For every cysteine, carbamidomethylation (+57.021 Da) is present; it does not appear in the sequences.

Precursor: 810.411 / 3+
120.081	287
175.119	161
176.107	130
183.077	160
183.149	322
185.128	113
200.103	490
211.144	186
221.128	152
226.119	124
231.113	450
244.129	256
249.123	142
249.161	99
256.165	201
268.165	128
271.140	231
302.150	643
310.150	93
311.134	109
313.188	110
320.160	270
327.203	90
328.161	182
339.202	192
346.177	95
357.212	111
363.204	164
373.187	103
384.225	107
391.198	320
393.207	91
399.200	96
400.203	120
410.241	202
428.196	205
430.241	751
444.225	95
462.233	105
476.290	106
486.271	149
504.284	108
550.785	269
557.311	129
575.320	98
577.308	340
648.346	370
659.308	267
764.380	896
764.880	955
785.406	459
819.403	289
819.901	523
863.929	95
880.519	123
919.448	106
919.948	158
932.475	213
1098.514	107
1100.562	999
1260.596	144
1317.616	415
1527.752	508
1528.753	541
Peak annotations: 120.081 -> Imm-F; 175.119 -> y1; 183.149 -> int(PI-CO); 185.128 -> int(AL); 200.103 -> int(AQ); 211.144 -> int(PI); 221.128 -> a2; 226.119 -> int(QP); 231.113 -> b2-H2O; 244.129 -> int(TAA); 249.123 -> b2; 256.165 -> int(AAL); 268.165 -> int(PIG); 271.140 -> int(AQA); 302.150 -> b3-H2O; 313.188 -> int(LAQ); 320.160 -> b3; 327.203 -> int(AALA); 328.161 -> int(QAQ); 339.202 -> int(QPI); 357.212 -> int(TAAL); 363.204 -> a4; 373.187 -> b4-H2O; 384.225 -> int(ALAQ); 391.198 -> b4; 393.207 -> y7^2; 399.200 -> int(AQAQ); 410.241 -> int(AQPI); 428.196 -> int(PIGC); 430.241 -> y4; 476.290 -> a5; 486.271 -> b5-H2O; 504.284 -> b5; 550.785 -> y10^2; 557.311 -> b6-H2O; 575.320 -> b6; 577.308 -> y5; 648.346 -> y6; 659.308 -> y12^2; 764.380 -> y14^2; 764.880 -> y14^2 isotope; 785.406 -> y7; 819.403 -> y15-H2O^2; 819.901 -> y15-NH3^2; 863.929 -> y16^2; 919.448 -> y17-NH3^2; 919.948 -> y17-NH3^2 isotope; 932.475 -> y8; 1100.562 -> y10; 1260.596 -> y11; 1317.616 -> y12; 1527.752 -> y14; 1528.753 -> y14 isotope
Suggested sequence: FTAALAQAQPIGCPAFHAFPASR
Certainty: firm, 99%
PTMs: only the fixed ones
Explained intensity: 92%
Bonds covered: 16 of 22
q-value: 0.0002
From protein: Protein Rv3254 (Rv3254, O05897)
Neutral mass: 2428.211 Da
Order not shown by the fragments: F1-T2, A8-Q9, P10-I11, P14-A15, P20-S22

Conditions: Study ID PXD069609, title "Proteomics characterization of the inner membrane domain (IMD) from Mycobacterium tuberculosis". Species: Mycobacterium tuberculosis TBR27. Conditions of this sample: material: inner membrane domain fraction; medium: Middlebrook 7H9 with OADC. Peptides were generated by digestion with trypsin. Recorded on Q Exactive.